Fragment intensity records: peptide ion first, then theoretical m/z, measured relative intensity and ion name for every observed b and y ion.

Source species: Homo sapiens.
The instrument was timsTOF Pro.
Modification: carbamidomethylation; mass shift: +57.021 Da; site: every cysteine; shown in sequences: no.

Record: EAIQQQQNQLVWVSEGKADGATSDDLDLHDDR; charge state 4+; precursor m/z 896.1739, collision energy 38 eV
#1 290.146;83 [y(2)]
#2 314.171;66 [b(3)]
#3 405.173;99 [y(3)]
#4 442.217;58 [y(7)²⁺]
#5 442.230;98 [b(4)]
#6 542.232;93 [y(4)]
#7 570.288;72 [b(5)]
#8 655.316;94 [y(5)]
#9 698.347;74 [b(6)]
#10 808.345;59 [y(15)²⁺]
#11 826.405;51 [b(7)]
#12 883.427;100 [y(7)]
#13 965.425;90 [y(18)²⁺]
#14 998.454;75 [y(8)]
#15 1008.941;67 [y(19)²⁺]
#16 1058.475;81 [y(20)²⁺]
#17 1151.515;54 [y(21)²⁺]
#18 1181.591;66 [b(10)]
#19 1200.513;64 [y(10)]
#20 1201.049;10 [y(22)²⁺]
#21 1321.620;68 [y(24)²⁺]

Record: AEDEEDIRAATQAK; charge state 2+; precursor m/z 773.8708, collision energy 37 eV
#1 316.114;30 [b(3)]
#2 445.157;64 [b(4)]
#3 447.256;100 [y(4)]
#4 589.330;26 [y(6)]
#5 689.226;17 [b(6)]
#6 745.432;51 [y(7)]
#7 858.516;25 [y(8)]
#8 1100.485;24 [b(10)]
#9 1329.592;16 [b(12)]

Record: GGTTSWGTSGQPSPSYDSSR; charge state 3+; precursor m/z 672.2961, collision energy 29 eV
#1 404.178;60 [b(5)]
#2 406.183;100 [y(7)²⁺]
#3 498.225;79 [y(9)²⁺]
#4 562.254;64 [y(10)²⁺]
#5 590.257;33 [b(6)]
#6 627.273;40 [y(5)]
#7 647.278;46 [b(7)]
#8 714.305;53 [y(6)]
#9 748.326;85 [b(8)]
#10 811.358;38 [y(7)]
#11 835.358;46 [b(9)]
#12 892.380;17 [b(10)]
#13 898.390;74 [y(8)]
#14 900.395;29 [y(17)²⁺]
#15 995.443;40 [y(9)]
#16 1020.438;35 [b(11)]
#17 1204.523;21 [b(13)]

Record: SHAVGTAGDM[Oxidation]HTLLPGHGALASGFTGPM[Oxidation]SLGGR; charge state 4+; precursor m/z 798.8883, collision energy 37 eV
#1 225.098;38 [b(2)]
#2 296.135;100 [b(3)]
#3 367.187;52 [y(7)²⁺]
#4 395.204;35 [b(4)]
#5 395.697;84 [y(8)²⁺]
#6 446.221;46 [y(9)²⁺]
#7 489.278;30 [y(5)]
#8 540.730;67 [b(11)²⁺]
#9 553.273;59 [b(6)]
#10 591.254;78 [b(12)²⁺]
#11 624.310;20 [b(7)]
#12 681.331;26 [b(8)]
#13 683.843;73 [y(14)²⁺]
#14 719.361;42 [y(15)²⁺]
#15 733.366;33 [y(7)]
#16 790.388;44 [y(8)]
#17 796.358;23 [b(9)]
#18 816.402;74 [y(17)²⁺]
#19 891.435;28 [y(9)]
#20 893.439;72 [y(19)²⁺]
#21 943.394;26 [b(10)]
#22 949.981;36 [y(20)²⁺]
#23 970.476;21 [b(20)²⁺]
#24 1006.523;41 [y(21)²⁺]
#25 1038.504;27 [y(10)]
#26 1049.510;36 [b(22)²⁺]
#27 1095.525;20 [y(11)]
#28 1125.576;31 [y(23)²⁺]
#29 1182.557;21 [y(12)]
#30 1253.594;26 [y(13)]
#31 1294.584;5 [b(13)]

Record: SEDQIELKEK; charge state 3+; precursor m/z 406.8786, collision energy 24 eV
#1 404.250;50 [y(3)]
#2 501.777;76 [y(8)²⁺]
#3 517.334;68 [y(4)]
#4 646.377;95 [y(5)]
#5 759.461;100 [y(6)]

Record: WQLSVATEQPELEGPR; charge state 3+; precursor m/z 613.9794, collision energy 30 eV
#1 272.172;70 [y(2)]
#2 329.193;63 [y(3)]
#3 399.211;100 [y(7)²⁺]
#4 428.229;36 [b(3)]
#5 571.320;49 [y(5)]
#6 685.367;13 [b(6)]
#7 700.362;62 [y(6)]
#8 797.415;80 [y(7)]
#9 915.457;39 [b(8)]
#10 925.474;21 [y(8)]

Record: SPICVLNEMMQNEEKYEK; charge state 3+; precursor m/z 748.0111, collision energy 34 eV
#1 298.176;37 [b(3)]
#2 439.219;100 [y(3)]
#3 458.207;20 [b(4)]
#4 470.225;56 [y(7)²⁺]
#5 534.254;65 [y(8)²⁺]
#6 557.275;5 [b(5)]
#7 567.314;32 [y(4)]
#8 599.774;29 [y(9)²⁺]
#9 665.294;6 [y(10)²⁺]
#10 670.359;12 [b(6)]
#11 696.356;33 [y(5)]
#12 784.402;6 [b(7)]
#13 825.399;50 [y(6)]
#14 892.913;55 [y(14)²⁺]
#15 913.445;49 [b(8)]
#16 939.442;12 [y(7)]
#17 972.929;47 [y(15)²⁺]
#18 1029.471;44 [y(16)²⁺]
#19 1067.500;34 [y(8)]

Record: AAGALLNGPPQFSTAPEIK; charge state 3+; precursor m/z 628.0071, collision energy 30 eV
#1 260.197;22 [y(2)]
#2 271.140;24 [b(4)]
#3 384.224;30 [b(5)]
#4 486.292;12 [y(4)]
#5 497.308;15 [b(6)]
#6 557.329;25 [y(5)]
#7 559.298;29 [y(10)²⁺]
#8 607.824;100 [y(11)²⁺]
#9 636.335;22 [y(12)²⁺]
#10 658.377;70 [y(6)]
#11 668.373;51 [b(8)]
#12 693.357;42 [y(13)²⁺]
#13 745.409;26 [y(7)]
#14 749.899;34 [y(14)²⁺]
#15 765.425;23 [b(9)]
#16 806.441;34 [y(15)²⁺]
#17 862.478;30 [b(10)]
#18 892.477;38 [y(8)]
#19 990.537;24 [b(11)]
#20 1020.536;28 [y(9)]
#21 1117.589;4 [y(10)]
#22 1214.642;29 [y(11)]

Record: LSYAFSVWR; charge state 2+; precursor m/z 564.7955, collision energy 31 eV
#1 201.123;31 [b(2)]
#2 361.198;19 [y(2)]
#3 364.187;18 [b(3)]
#4 435.224;7 [b(4)]
#5 460.267;12 [y(3)]
#6 547.299;46 [y(4)]
#7 582.292;15 [b(5)]
#8 694.367;100 [y(5)]
#9 765.404;46 [y(6)]
#10 768.393;11 [b(7)]
#11 928.468;59 [y(7)]
#12 1015.500;21 [y(8)]